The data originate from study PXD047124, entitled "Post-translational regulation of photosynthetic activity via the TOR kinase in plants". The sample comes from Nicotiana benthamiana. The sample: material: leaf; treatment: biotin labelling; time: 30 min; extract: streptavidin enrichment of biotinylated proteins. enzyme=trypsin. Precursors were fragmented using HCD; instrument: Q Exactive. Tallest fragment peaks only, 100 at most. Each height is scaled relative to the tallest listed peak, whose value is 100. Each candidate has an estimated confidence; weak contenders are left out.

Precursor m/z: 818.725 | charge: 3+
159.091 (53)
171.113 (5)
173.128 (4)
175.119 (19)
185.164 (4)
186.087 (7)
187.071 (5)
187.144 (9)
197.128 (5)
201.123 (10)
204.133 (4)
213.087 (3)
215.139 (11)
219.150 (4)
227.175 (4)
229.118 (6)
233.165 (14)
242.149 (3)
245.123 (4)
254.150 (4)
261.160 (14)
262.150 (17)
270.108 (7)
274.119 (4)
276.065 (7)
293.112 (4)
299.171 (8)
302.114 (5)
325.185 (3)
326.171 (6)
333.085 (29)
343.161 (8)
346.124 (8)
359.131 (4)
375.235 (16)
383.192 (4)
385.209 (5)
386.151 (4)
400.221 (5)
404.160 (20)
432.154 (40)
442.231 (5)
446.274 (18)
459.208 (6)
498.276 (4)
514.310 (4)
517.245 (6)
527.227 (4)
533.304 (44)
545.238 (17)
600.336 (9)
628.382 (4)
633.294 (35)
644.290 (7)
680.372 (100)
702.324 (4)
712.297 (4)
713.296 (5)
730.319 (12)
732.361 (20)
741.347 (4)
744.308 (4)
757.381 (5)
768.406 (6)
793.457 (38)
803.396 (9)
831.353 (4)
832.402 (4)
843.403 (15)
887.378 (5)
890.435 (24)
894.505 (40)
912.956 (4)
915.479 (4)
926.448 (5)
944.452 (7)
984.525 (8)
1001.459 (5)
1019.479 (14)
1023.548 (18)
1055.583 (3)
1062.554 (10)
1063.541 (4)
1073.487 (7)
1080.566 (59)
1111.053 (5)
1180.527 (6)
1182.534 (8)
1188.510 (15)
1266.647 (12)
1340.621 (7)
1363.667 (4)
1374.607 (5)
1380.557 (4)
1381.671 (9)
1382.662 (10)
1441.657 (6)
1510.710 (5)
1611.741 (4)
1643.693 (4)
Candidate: C[Carbamidomethyl]DGVIGQLTEDWGETLFSALSR
Confidence in the match: high
Calculated mass: 2453.1533 Da | Cleavages seen: 19 of 21 | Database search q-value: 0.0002 | Measured neutral mass: 2453.153 Da
What each peak is:
m/z 680.372: y6
m/z 1080.566: y10
m/z 159.091: W immonium
m/z 533.304: y5
m/z 894.505: y8
m/z 432.154: b4
m/z 793.457: y7
m/z 333.085: b3
m/z 404.160: a4
m/z 175.119: y1
m/z 446.274: y4
m/z 1023.548: y9
m/z 262.150: y2
m/z 545.238: b5
m/z 375.235: y3
m/z 843.403: b8
m/z 1188.510: b11
m/z 233.165: LF-CO internal
m/z 261.160: LF internal
m/z 730.319: b7
m/z 1266.647: y11
m/z 215.139: LT internal
m/z 1062.554: y10-H2O
m/z 201.123: LS internal
m/z 1382.662: y12 M+1
m/z 1381.671: y12
m/z 187.144: LT-CO internal
m/z 346.124: TED internal
m/z 299.171: IGQ internal
m/z 186.087: GQ internal
m/z 276.065: b2
m/z 1073.487: b10
m/z 944.452: b9
m/z 459.208: LTED internal
m/z 517.245: a5
m/z 1510.710: y13
m/z 926.448: b9-H2O
m/z 187.071: GE internal
m/z 171.113: IG internal
m/z 713.296: b7-NH3
m/z 385.209: DGVI internal
m/z 302.114: DW internal
m/z 1374.607: b12
m/z 400.221: GQLT internal
m/z 197.128: LT-H2O internal
m/z 274.119: DW-CO internal
m/z 702.324: a7
m/z 245.123: y2-NH3
m/z 1643.693: b15-H2O
m/z 1363.667: y12-H2O
m/z 173.128: LS-CO internal
m/z 1063.541: y10-NH3
m/z 527.227: b5-H2O
m/z 242.149: QL internal